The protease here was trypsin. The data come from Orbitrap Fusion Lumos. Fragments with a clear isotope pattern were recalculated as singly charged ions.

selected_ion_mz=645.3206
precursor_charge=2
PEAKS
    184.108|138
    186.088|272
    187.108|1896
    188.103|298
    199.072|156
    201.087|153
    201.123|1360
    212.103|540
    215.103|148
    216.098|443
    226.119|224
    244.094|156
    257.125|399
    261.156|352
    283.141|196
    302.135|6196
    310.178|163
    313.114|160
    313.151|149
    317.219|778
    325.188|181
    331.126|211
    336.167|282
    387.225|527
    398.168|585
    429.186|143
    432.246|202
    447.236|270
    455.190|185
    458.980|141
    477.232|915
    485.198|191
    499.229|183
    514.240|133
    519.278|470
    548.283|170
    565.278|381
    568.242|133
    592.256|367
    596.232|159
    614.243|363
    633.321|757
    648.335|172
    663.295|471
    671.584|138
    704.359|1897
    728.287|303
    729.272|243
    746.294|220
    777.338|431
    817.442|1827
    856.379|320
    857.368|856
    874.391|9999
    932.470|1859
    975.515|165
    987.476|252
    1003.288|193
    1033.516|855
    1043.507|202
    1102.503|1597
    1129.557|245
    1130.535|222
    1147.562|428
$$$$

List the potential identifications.
  AANTDLANSDGLK [0.99]

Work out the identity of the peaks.
257.13 is b3, 313.11 is int NTD-H2O, 317.22 is y3, 331.13 is int NTD, 432.25 is y4, 455.19 is b5-H2O, 519.28 is y5, 565.28 is y11-H2O++, 633.32 is y6, 704.36 is y7, 817.44 is y8, 932.47 is y9, 1033.52 is y10, 1129.56 is y11-H2O, 1130.54 is y11-NH3, 1147.56 is y11

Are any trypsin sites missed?
None were missed.